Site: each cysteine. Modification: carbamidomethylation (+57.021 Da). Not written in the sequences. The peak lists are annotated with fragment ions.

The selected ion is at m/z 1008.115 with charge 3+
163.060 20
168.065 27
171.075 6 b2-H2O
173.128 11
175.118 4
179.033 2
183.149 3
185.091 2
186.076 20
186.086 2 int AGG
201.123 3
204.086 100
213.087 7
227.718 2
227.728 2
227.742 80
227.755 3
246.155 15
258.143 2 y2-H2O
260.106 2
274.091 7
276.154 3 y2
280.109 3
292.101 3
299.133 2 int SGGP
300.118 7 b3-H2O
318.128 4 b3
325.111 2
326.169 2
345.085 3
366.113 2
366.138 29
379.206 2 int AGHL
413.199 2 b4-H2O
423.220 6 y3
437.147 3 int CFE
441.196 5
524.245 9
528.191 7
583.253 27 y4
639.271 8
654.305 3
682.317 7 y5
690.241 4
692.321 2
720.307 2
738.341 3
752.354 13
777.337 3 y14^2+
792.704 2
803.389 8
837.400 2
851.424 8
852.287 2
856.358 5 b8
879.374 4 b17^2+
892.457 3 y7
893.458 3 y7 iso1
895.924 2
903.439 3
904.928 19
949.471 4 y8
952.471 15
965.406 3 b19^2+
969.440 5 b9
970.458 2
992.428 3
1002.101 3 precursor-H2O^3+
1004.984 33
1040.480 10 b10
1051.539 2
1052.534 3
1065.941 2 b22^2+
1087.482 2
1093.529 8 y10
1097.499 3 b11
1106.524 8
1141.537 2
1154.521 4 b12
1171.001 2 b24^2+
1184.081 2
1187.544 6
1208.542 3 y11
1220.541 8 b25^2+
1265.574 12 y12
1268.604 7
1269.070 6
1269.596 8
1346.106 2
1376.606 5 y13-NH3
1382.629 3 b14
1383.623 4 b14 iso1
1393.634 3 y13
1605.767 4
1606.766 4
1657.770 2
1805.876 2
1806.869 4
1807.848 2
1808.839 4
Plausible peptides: {"STELCAGHLAGGIDSCQGDSGGPLVCFEK": "near certain, 99%"}
Chemical formula: C124H196N36O46S3; Intensity explained: 23%; Bonds covered: 18 of 28; Neutral mass: 3021.323 Da

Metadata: The digestion used trypsin. For these spectra the fragmentation method was HCD.